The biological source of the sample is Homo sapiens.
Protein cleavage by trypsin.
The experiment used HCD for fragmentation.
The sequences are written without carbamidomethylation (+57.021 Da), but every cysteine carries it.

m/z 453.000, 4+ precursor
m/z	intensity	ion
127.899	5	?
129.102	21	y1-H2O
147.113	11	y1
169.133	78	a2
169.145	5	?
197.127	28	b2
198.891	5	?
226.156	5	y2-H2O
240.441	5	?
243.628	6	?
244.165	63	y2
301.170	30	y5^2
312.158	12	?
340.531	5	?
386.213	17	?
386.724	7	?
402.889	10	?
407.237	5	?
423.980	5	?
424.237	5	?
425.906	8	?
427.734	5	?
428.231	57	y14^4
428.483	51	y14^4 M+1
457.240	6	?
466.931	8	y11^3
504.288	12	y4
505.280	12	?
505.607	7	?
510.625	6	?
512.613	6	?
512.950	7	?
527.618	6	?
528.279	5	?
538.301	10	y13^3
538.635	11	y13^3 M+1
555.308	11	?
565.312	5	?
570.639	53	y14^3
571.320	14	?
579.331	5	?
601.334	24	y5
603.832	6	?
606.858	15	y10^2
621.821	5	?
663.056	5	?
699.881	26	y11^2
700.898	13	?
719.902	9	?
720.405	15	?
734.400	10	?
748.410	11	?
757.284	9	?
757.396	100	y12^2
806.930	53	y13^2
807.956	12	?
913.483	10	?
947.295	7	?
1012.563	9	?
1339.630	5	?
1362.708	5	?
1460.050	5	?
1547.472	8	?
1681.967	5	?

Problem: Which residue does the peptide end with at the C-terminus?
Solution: Lysine [K].

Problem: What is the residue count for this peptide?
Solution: Residue count: 15.

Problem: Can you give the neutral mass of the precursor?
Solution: Result 1807.971 Da; calc: (m/z − 1.00728) × 4.

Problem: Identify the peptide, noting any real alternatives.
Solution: VPVDWNRVNKPPYPK
Confidence in the match: confident, 99%